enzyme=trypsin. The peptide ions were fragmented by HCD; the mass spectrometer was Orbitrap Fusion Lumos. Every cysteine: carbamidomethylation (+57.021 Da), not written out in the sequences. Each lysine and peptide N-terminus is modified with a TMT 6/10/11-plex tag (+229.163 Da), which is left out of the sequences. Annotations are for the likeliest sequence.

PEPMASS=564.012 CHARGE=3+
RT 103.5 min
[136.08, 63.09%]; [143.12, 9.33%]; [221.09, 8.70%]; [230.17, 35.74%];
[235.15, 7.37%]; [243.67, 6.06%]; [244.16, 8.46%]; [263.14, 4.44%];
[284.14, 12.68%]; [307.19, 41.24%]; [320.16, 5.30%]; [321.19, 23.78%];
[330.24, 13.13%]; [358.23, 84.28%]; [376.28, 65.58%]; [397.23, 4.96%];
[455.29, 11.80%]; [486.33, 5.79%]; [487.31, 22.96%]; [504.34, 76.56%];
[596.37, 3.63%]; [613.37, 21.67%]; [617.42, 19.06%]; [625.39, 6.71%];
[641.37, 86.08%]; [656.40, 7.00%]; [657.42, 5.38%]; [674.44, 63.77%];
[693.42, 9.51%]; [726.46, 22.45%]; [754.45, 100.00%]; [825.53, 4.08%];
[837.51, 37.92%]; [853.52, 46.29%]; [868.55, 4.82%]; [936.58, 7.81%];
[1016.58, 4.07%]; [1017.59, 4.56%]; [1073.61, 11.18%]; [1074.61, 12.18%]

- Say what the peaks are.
  m/z 376.28: y1
m/z 504.34: y2
m/z 617.42: y3
m/z 674.44: y4
m/z 837.51: y5
m/z 936.58: y6
m/z 358.23: b1
m/z 455.29: b2
m/z 641.37: b3
m/z 754.45: b4
m/z 853.52: b5
m/z 1016.58: b6
m/z 1073.61: b7
m/z 486.33: y2-H2O
m/z 487.31: y2-NH3
m/z 244.16: y2-NH3 2+
m/z 657.42: y4-NH3
m/z 330.24: a1
m/z 613.37: a3
m/z 726.46: a4
m/z 825.53: a5
m/z 221.09: internal-YG
m/z 235.15: internal-VY-CO
m/z 263.14: internal-VY
m/z 284.14: internal-PW
m/z 320.16: internal-VYG
m/z 397.23: internal-PWI
m/z 136.08: Y immonium
m/z 230.17: intact tag
m/z 1017.59: b6 M+1
m/z 1074.61: b7 M+1

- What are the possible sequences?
  QPWIVYGLQK (99%)

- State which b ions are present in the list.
  b1, b2, b3, b4, b5, b6 and b7.

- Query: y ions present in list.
  y1, y2, y3, y4, y5 and y6.

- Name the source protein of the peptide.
  Cytochrome bd ubiquinol oxidase subunit I (Dhaf_1310, B8G248), residues 389 to 398.

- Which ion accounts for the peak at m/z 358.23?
  That's b1 at m/z 358.23, in other words the first residue (Q), charge 1+.